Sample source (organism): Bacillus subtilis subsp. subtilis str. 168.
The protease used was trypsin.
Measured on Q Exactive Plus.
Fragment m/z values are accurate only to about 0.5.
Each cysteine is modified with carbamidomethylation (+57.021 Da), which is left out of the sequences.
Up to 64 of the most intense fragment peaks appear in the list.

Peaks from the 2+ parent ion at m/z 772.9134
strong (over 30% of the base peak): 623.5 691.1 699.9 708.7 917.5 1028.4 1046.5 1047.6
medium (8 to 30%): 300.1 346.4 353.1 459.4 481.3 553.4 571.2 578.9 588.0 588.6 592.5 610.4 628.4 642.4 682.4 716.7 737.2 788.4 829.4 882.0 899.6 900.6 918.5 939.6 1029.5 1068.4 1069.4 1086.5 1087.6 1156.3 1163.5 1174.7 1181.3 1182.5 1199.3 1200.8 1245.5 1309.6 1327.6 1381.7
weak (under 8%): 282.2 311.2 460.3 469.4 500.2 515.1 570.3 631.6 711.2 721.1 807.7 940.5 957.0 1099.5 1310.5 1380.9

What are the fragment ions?
346.4 -> y3+ +KAK; 459.4 -> y4+ +L; 788.4 -> y7+ +AEE; 917.5 -> y8+ +E; 1046.5 -> y9+ +E; 1174.7 -> y10+ +K; 588.0 -> y10++; 1245.5 -> y11+ +A; 623.5 -> y11++; 708.7 -> y13++ +GI; 300.1 -> b3+ +EGI; 628.4 -> b6+ +AKE; 1086.5 -> b10+; 1327.6 -> b12+ +LK; 699.9 -> b13++ +A; 570.3 -> y5-H2O+; 282.2 -> b3-H2O+; 353.1 -> b4-H2O+; 481.3 -> b5-H2O+; 610.4 -> b6-H2O+; 1068.4 -> b10-H2O+; 1309.6 -> b12-H2O+; 1380.9 -> b13-H2O+; 1381.7 -> b13-NH3+; 918.5 -> y8+ M+1; 1047.6 -> y9+ M+1; 1069.4 -> b10-H2O+ M+1

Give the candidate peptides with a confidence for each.
EGIAKEEAEELKAK
Estimated confidence: very high, 99%

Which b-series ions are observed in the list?
b3, b6, b10, b12 and b13.